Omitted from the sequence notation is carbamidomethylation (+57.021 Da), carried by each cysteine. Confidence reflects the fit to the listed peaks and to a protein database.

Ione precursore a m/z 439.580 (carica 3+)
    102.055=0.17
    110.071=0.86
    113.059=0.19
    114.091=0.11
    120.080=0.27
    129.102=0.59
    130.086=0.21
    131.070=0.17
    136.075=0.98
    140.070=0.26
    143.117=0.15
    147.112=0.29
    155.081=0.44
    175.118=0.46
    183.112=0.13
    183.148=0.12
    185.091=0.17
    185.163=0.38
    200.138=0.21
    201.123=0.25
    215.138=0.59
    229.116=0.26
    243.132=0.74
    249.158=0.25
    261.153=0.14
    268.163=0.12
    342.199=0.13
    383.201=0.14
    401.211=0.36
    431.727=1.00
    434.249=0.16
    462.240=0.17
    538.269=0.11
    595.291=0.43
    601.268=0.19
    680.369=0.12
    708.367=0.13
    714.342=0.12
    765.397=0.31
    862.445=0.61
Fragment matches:
* 175.118 = y1 +R
* 401.211 = y3 +PE
* 538.269 = y4 +H
* 595.291 = y5 +G
* 708.367 = y6 +I
* 765.397 = y7 +G
* 383.201 = y7++
* 862.445 = y8 +P
* 431.727 = y8++
* 243.132 = b2 +IE
* 342.199 = b3 +V
* 215.138 = a2
* 155.081 = internal PG
* 201.123 = internal EV-CO
* 229.116 = internal EV
* 268.163 = internal IPG
* 462.240 = internal PGIGH
* 102.055 = Imm-E
* 110.071 = Imm-H
Assignment: IEVIPGIGHPER
Match probability: 0.99
Modified residues: none
Matched intensity: 58%
Cleavages seen: 9 of 11
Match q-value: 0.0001

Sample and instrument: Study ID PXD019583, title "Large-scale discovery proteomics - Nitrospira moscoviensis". Organism: Nitrospira moscoviensis. Experimental condition: run type: fraction series; strain: M-1; genome: NZ_CP011801.1; material: cells; medium: NOB mineral salts medium with nitrite; setting: membrane bioreactor, steady state; extract: soluble protein fraction, high pH reversed-phase fractionated; fraction: high pH fraction 4. Digestion of the proteins employed trypsin. MS instrument: Q Exactive.